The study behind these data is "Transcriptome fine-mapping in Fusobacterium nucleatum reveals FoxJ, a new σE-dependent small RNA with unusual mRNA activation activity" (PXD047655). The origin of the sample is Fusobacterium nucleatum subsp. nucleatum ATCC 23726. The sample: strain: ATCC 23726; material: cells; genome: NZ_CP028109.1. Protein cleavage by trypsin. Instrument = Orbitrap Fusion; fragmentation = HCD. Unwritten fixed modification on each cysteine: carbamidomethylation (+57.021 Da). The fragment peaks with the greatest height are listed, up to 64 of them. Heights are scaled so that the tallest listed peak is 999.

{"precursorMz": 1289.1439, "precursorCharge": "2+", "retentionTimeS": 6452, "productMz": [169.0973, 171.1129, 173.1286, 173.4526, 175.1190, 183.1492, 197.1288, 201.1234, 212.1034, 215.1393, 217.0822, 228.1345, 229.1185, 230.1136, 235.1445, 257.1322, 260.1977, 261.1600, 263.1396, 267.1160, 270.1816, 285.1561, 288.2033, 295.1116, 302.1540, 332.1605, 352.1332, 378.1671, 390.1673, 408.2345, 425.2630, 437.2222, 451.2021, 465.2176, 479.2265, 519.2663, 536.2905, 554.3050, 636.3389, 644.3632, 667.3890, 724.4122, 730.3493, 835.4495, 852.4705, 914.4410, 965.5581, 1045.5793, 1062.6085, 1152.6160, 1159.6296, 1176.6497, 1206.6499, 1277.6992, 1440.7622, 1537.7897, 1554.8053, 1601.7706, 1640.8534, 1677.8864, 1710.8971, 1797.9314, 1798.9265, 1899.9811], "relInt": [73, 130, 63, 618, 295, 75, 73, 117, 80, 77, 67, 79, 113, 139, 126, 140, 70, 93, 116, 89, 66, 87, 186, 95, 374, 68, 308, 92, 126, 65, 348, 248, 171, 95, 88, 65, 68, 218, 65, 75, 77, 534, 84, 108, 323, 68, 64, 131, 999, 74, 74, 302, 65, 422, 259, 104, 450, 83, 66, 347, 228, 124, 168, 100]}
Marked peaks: b2 at 171.1129; y1 at 175.1190; internal-NP at 212.1034; internal-DT at 217.0822; internal-YV-CO at 235.1445; internal-YV at 263.1396; internal-MY-CO at 267.1160; y2 at 288.2033; internal-MY at 295.1116; b3 at 302.1540; internal-GMY at 352.1332; internal-YVD at 378.1671; y3-NH3 at 408.2345; y3 at 425.2630; a4 at 437.2222; internal-GMYV at 451.2021; b4 at 465.2176; y4-H2O at 536.2905; y4 at 554.3050; y5 at 667.3890; y6 at 724.4122; y7-NH3 at 835.4495; y7 at 852.4705; y8 at 965.5581; y9-NH3 at 1045.5793; y9 at 1062.6085; y10-NH3 at 1159.6296; y10 at 1176.6497; y11 at 1277.6992; y12 at 1440.7622; y13-NH3 at 1537.7897; y13 at 1554.8053; y15 at 1710.8971; y16 at 1797.9314; y16 M+1 at 1798.9265
Putative peptide: IGMYVDTSGVNYTNPIQGLEHLR
Assignment confidence: 99%
Other contenders: none
PTMs: none
Molecular formula: C113H177N31O36S
Theoretical neutral mass: 2576.2693 Da
Error: +1.5 ppm
Explained intensity: 70%
Cleavages seen: 18 of 22
Taxon: Fusobacterium nucleatum
Precursor neutral mass: 2576.273 Da